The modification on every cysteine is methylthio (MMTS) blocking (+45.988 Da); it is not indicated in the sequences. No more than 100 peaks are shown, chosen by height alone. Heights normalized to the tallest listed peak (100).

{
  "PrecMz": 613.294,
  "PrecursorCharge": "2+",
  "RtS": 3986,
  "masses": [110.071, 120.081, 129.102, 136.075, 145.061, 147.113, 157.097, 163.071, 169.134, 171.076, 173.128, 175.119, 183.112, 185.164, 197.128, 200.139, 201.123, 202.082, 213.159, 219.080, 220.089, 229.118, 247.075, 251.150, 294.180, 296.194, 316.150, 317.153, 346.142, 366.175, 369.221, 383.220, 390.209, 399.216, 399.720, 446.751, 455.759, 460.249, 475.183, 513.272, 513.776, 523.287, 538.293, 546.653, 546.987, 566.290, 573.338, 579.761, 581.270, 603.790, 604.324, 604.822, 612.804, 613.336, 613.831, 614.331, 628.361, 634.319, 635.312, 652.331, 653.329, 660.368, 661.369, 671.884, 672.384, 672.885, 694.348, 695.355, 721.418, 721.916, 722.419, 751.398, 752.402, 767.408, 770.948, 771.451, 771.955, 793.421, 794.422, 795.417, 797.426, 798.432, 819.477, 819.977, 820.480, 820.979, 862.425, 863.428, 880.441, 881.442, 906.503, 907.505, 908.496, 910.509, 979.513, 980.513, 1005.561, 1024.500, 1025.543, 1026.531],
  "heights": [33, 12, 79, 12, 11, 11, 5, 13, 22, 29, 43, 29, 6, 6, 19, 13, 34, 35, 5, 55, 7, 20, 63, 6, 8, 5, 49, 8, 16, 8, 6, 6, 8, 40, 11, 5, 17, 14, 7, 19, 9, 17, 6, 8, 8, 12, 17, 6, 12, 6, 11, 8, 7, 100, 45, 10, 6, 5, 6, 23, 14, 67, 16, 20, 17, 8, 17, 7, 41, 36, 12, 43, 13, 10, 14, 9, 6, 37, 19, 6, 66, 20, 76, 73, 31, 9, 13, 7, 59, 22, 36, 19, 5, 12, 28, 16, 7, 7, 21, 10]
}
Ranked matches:
1. DMVEVETQFK - confident, 99%
PTMs: none; Theoretical neutral mass: 1224.5696 Da; Intensity explained: 25%; Bonds covered: 7 of 9; Observed mass: 1224.573 Da; Stretches of unproven order: D1-M2, T7-Q8
Marked peaks:
* 120.08 = imm. F
* 129.10 = y1-H2O
* 147.11 = y1
* 219.08 = a2
* 247.08 = b2
* 294.18 = y2
* 346.14 = b3
* 475.18 = b4
* 523.29 = y4
* 634.32 = y5-H2O
* 635.31 = y5-NH3
* 652.33 = y5
* 653.33 = y5 isotope
* 751.40 = y6
* 752.40 = y6 isotope
* 862.43 = y7-H2O
* 863.43 = y7-H2O isotope
* 880.44 = y7
* 881.44 = y7 isotope
* 979.51 = y8
* 980.51 = y8 isotope

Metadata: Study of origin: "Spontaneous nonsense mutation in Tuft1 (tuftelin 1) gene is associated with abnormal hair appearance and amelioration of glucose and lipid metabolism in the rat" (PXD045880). The sample is from Rattus norvegicus. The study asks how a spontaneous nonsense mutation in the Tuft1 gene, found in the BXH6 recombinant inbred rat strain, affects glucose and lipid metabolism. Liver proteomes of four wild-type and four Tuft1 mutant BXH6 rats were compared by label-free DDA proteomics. Recorded for this sample: strain: BXH6 recombinant inbred; material: liver; genotype: wild type. The digest was prepared with trypsin. Run on Orbitrap Exploris 480, fragmented with HCD.